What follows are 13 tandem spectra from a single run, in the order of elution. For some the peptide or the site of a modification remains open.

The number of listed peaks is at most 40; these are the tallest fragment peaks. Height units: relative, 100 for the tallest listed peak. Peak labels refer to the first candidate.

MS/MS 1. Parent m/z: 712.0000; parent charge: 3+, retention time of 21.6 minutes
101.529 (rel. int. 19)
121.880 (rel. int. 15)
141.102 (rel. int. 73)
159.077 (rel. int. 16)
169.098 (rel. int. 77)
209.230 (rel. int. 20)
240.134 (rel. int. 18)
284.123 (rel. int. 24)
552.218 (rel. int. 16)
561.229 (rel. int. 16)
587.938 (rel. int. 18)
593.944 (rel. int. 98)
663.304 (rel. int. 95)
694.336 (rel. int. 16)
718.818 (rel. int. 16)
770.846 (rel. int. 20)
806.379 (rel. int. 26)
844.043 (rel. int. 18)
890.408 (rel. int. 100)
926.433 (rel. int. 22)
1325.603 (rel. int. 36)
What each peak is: y12 at 1325.603 | y12 2+ at 663.304 | y14 2+ at 770.846 | y15 2+ at 806.379 | y17 2+ at 890.408 | b3 at 284.123 | y13-NH3 2+ at 718.818 | a2 at 159.077 | internal AP-CO at 141.102 | internal AP at 169.098 | internal APA at 240.134
Sequence: DAPAPAASQPSGC(cam)GKHNSPER 90%
Modifications: carbamidomethylation on C13
Monoisotopic mass: 2132.9658 Da
Mass error: +5.8 ppm
Measured neutral mass: 2132.978 Da

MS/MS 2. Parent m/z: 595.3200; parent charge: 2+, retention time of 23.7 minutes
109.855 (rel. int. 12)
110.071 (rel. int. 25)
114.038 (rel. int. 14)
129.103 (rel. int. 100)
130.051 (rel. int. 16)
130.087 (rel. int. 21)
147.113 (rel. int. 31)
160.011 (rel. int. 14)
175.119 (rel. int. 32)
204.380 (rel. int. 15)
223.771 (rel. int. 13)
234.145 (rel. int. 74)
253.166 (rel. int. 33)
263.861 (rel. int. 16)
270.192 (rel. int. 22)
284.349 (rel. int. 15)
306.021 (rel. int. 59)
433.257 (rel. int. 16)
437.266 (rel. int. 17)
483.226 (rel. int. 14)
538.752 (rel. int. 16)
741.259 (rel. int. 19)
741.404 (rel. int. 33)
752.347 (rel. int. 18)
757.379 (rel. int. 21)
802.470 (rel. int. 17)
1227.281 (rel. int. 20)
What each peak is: y1 at 147.113 | y2 at 234.145 | y7 at 757.379 | b2 at 270.192 | b3 at 433.257 | b6 at 741.404 | y1-H2O at 129.103 | y1-NH3 at 130.087 | b2-NH3 at 253.166
Sequence: LRYPPNSQSK 99%
Modifications: none
Monoisotopic mass: 1188.6251 Da
Mass error: +0.3 ppm
Measured neutral mass: 1188.625 Da

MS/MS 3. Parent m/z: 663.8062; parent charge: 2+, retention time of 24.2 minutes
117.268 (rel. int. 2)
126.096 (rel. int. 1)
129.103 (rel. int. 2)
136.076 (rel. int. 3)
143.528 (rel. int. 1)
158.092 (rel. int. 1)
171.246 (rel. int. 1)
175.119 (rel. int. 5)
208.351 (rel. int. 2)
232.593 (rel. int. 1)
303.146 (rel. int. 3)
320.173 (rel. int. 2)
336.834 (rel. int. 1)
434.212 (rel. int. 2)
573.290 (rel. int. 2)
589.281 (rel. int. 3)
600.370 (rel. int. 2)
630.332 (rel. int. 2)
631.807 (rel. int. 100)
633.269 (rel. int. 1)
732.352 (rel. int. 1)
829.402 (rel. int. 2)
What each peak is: y1 at 175.119 | b2 at 320.173 | b3 at 434.212 | b5 at 630.332 | y1-NH3 at 158.092 | y7-CH4SO at 829.402 | b2-NH3 at 303.146 | p-CH4SO 2+ at 631.807 | imm(Y) at 136.076
Sequence: YRNPVSQC(cam)M(ox)R 90%
Modifications: carbamidomethylation on C8 and oxidation on M9
Monoisotopic mass: 1325.5969 Da
Mass error: +0.7 ppm
Measured neutral mass: 1325.598 Da

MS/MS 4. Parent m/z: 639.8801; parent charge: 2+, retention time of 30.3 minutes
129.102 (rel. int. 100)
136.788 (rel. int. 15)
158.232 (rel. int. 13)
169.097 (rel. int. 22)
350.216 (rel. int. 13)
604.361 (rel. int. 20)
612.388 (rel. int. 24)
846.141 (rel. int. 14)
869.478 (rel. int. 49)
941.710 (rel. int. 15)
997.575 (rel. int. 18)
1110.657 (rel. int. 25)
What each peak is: y5 at 612.388 | y7 at 869.478 | y8 at 997.575 | y9 at 1110.657 | y10 2+ at 604.361 | b2 at 169.097
Sequence: APLKQEPLQVR 99%
Modifications: none
Monoisotopic mass: 1277.7456 Da
Mass error: +0.1 ppm
Measured neutral mass: 1277.746 Da

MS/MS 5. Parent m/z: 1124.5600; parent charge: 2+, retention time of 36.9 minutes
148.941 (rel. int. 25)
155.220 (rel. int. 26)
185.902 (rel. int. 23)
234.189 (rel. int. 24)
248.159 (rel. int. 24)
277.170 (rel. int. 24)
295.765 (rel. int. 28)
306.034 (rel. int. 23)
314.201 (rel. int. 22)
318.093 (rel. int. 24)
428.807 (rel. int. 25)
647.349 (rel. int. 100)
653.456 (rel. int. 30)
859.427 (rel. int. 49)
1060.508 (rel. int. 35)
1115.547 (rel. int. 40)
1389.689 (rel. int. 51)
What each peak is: y2 at 248.159 | y6 at 647.349 | b8 at 859.427 | b13 at 1389.689 | p-H2O 2+ at 1115.547
Sequence: IASGRPYNPSMSKPDGWGVTK 60%
Measured neutral mass: 2247.105 Da

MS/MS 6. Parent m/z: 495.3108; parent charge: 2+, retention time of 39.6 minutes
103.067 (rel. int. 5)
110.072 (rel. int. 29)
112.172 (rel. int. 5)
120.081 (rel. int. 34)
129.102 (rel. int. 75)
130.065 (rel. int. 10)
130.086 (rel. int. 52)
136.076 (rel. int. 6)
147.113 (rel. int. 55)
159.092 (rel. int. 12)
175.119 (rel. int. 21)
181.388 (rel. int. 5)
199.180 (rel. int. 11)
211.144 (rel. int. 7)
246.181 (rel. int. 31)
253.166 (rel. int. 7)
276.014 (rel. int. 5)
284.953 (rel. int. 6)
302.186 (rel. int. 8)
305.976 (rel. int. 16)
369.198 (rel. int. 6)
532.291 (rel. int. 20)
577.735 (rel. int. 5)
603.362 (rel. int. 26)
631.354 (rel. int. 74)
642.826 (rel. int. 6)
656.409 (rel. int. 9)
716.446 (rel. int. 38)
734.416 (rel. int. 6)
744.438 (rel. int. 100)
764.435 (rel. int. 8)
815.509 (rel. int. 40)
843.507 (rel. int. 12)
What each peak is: y1 at 147.113 | y2 at 246.181 | b4 at 532.291 | b5 at 631.354 | b6 at 744.438 | b7 at 843.507 | y1-H2O at 129.102 | y1-NH3 at 130.086 | b2-NH3 at 253.166 | a5 at 603.362 | a6 at 716.446 | a7 at 815.509 | imm(F) at 120.081
Sequence: LRDFVLVK 75%
Measured neutral mass: 988.607 Da

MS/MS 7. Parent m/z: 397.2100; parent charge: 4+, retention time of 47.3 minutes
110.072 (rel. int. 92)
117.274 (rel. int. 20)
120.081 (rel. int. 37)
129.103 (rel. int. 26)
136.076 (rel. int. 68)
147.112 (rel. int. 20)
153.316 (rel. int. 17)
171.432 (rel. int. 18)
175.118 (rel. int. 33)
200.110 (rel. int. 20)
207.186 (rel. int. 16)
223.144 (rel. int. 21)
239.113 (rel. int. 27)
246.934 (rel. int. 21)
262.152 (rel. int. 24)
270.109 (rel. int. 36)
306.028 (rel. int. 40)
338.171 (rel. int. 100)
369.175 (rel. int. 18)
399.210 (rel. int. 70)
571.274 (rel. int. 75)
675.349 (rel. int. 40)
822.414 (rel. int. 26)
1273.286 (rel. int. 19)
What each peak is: none made
Sequence: no peptide assigned
Measured neutral mass: 1584.811 Da

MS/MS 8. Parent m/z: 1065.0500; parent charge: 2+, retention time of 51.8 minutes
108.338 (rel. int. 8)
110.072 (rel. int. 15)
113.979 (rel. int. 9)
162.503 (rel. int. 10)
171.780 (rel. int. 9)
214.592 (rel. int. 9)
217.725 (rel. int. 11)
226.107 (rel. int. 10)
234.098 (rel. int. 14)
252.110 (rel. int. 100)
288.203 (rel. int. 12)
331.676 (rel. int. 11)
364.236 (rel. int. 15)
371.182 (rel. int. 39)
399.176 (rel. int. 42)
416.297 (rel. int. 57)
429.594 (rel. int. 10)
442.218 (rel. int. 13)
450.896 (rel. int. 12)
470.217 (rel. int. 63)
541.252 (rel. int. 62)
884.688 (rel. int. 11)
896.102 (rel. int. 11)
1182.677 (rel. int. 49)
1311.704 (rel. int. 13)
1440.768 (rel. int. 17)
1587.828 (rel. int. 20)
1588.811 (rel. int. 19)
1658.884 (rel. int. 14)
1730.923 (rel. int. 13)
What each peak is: none made
Sequence: unidentified
Measured neutral mass: 2128.085 Da

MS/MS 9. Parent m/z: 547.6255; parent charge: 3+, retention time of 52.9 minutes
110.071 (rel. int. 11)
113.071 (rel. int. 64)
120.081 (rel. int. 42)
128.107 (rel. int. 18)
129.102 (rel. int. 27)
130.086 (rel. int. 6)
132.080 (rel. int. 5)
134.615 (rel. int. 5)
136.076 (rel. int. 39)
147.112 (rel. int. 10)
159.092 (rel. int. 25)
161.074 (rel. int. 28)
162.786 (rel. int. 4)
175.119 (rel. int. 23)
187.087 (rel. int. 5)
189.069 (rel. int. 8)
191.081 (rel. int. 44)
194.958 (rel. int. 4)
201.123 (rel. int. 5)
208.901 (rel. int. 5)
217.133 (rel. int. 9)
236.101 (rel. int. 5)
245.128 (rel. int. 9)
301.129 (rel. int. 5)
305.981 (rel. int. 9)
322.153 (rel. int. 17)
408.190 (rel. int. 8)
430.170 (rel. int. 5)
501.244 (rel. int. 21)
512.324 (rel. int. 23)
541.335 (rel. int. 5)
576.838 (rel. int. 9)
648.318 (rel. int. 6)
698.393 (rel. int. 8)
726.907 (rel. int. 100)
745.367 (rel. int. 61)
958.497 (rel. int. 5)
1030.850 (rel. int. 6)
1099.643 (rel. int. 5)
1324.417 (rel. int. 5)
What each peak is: y1 at 175.119 | y5 at 541.335 | y10 2+ at 512.324 | y11 2+ at 576.838 | y13 2+ at 698.393 | y14 2+ at 726.907 | b2 at 189.069 | a2 at 161.074 | internal GGW at 301.129 | internal GGWE at 430.170 | imm(W) at 159.092
Sequence: GMGGWEGGIRVPGIVR 90%
Modifications: none
Monoisotopic mass: 1639.8617 Da
Mass error: -4.3 ppm
Measured neutral mass: 1639.855 Da

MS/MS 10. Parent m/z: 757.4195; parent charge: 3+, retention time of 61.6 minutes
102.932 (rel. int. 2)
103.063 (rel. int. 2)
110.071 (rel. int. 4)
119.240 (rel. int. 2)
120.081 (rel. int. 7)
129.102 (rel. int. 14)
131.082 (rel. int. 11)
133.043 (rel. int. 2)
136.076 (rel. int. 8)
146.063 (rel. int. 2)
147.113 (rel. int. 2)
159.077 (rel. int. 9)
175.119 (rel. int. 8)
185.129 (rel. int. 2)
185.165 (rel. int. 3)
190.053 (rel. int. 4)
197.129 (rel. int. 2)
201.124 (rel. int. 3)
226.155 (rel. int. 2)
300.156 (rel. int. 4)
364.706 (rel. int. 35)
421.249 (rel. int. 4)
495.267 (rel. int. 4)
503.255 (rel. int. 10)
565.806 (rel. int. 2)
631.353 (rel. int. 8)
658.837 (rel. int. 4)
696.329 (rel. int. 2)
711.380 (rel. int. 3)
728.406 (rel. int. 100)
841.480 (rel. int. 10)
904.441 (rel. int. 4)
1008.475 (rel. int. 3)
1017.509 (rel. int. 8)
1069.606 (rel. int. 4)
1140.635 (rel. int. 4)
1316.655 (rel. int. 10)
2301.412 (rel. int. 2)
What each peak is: y1 at 147.113 | y6 at 728.406 | y6 2+ at 364.706 | y10 at 1140.635 | b9 at 1017.509 | y1-H2O at 129.102 | y6-NH3 at 711.380 | internal LS at 201.124 | imm(H) at 110.071 | imm(F) at 120.081 | imm(Y) at 136.076
Sequence: FLSDAEIIQLVNAKHIPAYK 45%
Measured neutral mass: 2269.237 Da

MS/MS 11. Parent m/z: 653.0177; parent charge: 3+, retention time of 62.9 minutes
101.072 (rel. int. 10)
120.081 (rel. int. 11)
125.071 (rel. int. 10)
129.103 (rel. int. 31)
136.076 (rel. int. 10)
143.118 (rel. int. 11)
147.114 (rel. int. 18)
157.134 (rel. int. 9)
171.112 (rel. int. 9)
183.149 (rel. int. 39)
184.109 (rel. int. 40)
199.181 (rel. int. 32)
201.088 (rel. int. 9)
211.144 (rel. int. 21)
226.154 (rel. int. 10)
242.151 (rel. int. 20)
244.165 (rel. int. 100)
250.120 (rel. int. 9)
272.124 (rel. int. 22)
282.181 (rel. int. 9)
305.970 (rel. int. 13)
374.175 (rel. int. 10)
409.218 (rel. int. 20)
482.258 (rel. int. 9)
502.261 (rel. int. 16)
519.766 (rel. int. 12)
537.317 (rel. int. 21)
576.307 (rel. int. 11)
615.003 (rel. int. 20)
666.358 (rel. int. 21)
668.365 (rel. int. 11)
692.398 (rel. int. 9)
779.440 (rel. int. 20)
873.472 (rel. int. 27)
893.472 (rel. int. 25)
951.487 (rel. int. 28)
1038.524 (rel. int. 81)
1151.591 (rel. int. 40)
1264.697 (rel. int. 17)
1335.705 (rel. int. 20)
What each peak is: y3 at 409.218 | y4 at 537.317 | y5 at 666.358 | y6 at 779.440 | y8 at 951.487 | y9 at 1038.524 | y9 2+ at 519.766 | y10 at 1151.591 | y10 2+ at 576.307 | y11 at 1264.697 | y12 at 1335.705 | y12 2+ at 668.365 | y16 2+ at 873.472 | y17 3+ at 615.003 | a2 at 184.109 | internal PL-CO at 183.149 | internal AE at 201.088 | internal PL at 211.144 | internal AEA at 272.124 | internal PLA at 282.181 | internal PLAEA at 482.258 | imm(F) at 120.081
Sequence: NPPLAEALLSGDLEKFSR 99%
Modifications: none
Monoisotopic mass: 1956.0316 Da
Mass error: -0.2 ppm
Measured neutral mass: 1956.031 Da

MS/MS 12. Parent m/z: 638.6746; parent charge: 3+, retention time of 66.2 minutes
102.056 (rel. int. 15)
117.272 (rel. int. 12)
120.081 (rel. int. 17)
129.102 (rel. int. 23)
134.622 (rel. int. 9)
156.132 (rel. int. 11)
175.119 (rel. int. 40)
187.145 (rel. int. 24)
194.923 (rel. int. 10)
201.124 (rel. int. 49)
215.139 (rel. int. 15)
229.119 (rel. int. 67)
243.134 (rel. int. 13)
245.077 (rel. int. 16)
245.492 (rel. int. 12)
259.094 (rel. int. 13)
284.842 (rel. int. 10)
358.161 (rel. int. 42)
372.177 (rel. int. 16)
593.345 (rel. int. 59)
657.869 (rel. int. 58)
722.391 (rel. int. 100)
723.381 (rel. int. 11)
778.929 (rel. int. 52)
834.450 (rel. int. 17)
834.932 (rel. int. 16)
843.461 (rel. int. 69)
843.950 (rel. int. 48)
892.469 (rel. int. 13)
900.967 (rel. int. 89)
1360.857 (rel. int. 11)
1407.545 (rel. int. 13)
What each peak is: y1 at 175.119 | y9 2+ at 593.345 | y10 2+ at 657.869 | y11 2+ at 722.391 | y12 2+ at 778.929 | y13 2+ at 843.461 | y14 2+ at 900.967 | b2 at 229.119 | b3 at 358.161 | y13-H2O 2+ at 834.450 | y13-NH3 2+ at 834.932 | a2 at 201.124 | internal LT-CO at 187.145 | internal LT at 215.139 | internal EL at 243.134 | internal DE at 245.077 | internal EE at 259.094 | internal ELE at 372.177 | imm(E) at 102.056
Sequence: LDELEELLTNNRIWR 99%
Modifications: none
Monoisotopic mass: 1913.0007 Da
Mass error: +0.7 ppm
Measured neutral mass: 1913.002 Da

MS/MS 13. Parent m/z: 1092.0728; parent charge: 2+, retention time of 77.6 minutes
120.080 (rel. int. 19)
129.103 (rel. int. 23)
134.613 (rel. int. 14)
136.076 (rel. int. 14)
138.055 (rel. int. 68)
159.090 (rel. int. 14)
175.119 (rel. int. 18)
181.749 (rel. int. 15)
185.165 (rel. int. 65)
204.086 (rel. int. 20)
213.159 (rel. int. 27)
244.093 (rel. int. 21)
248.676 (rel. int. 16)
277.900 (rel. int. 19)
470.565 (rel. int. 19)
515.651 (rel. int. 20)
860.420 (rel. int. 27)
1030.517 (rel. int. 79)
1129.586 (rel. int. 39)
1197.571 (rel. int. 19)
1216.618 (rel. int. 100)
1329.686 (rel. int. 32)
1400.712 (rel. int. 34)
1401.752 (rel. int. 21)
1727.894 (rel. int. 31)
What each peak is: y1 at 175.119 | y7 at 860.420 | y9 at 1030.517 | y10 at 1129.586 | y11 at 1216.618 | y12 at 1329.686 | y16 at 1727.894 | b2 at 213.159 | a2 at 185.165 | internal EN at 244.093 | imm(W) at 159.090
Sequence: VIENPTEALSVAVEEGLAWR 90%
Modifications: none
Monoisotopic mass: 2182.1270 Da
Mass error: +1.9 ppm
Measured neutral mass: 2182.131 Da

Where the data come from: The sample was taken from Homo sapiens. The sample: run type: fraction series; material: kidney cortex biopsy, pooled; fraction: gel slice 14. The enzyme used for digestion was trypsin. The data come from Q Exactive HF.